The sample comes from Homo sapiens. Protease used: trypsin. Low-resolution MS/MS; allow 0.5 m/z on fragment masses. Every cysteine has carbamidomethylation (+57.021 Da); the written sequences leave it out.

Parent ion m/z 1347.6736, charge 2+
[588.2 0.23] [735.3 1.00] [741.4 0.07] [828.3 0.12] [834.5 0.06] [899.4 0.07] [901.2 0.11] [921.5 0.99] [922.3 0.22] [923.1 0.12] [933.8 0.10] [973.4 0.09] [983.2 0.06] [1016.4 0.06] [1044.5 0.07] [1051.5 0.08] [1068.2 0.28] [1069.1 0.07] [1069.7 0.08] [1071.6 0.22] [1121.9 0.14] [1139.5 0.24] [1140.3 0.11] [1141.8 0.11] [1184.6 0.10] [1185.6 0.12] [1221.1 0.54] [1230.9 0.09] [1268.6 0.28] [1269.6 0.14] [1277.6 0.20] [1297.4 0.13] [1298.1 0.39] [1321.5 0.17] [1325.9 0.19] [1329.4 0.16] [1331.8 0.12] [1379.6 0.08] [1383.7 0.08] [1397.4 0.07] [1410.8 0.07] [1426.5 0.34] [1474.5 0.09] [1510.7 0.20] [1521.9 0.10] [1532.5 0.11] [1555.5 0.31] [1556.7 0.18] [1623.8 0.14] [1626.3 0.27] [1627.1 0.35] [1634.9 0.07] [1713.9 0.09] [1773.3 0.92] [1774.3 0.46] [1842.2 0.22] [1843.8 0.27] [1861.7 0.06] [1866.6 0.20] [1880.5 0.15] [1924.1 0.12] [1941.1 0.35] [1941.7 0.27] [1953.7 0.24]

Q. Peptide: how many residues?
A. Residues: 23.

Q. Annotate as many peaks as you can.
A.
- y5, 588.2
- y6, 735.3
- y7, 834.5
- y8, 921.5
- y10, 1139.5
- y11, 1268.6
- y12, 1397.4
- y13, 1510.7
- y14, 1623.8
- y16, 1866.6
- y16++, 933.8
- y17, 1953.7
- y21++, 1221.1
- y22++, 1277.6
- b6, 741.4
- b7, 828.3
- b9, 1071.6
- b10, 1184.6
- b11, 1297.4
- b12, 1426.5
- b13, 1555.5
- y9-NH3, 1051.5
- y12-H2O, 1379.6
- b16-NH3, 1843.8
- b17-H2O, 1941.7
- y8 M+1, 922.3
- y10 M+1, 1140.3
- y11 M+1, 1269.6
- b13 M+1, 1556.7

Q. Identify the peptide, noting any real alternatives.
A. [Delta:H(2)C(2)]-NLPQYVSNELLEEAFSVFGQVER, 0.90

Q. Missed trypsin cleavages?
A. It has none.